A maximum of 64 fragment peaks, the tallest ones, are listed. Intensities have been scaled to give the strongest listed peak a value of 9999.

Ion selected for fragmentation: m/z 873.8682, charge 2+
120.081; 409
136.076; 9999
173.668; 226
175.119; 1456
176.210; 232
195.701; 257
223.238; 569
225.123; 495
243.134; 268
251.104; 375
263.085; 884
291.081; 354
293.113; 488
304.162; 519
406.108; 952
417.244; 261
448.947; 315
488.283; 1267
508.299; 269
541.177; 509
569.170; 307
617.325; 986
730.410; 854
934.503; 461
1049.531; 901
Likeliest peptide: C(pyrocam)FDYEDGFIEALER
Confidence in the match: 75%
Neutral mass: 1745.722 Da
Fragment annotation:
* 175.12 = y1
* 304.16 = y2
* 417.24 = y3
* 488.28 = y4
* 617.33 = y5
* 730.41 = y6
* 934.50 = y8
* 1049.53 = y9
* 291.08 = b2
* 406.11 = b3
* 569.17 = b4
* 263.09 = a2
* 541.18 = a4
* 225.12 = IE-H2O internal
* 243.13 = IE internal
* 293.11 = YE internal
* 120.08 = F immonium
* 136.08 = Y immonium

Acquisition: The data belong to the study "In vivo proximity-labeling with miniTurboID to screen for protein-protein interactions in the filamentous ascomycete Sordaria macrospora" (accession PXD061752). In terms of species, the sample is from Sordaria macrospora. Digestion enzyme: trypsin. Mass spectrometer: Q Exactive HF. Fragment m/z values are singly charged equivalents where a charge could be assigned, and as recorded otherwise.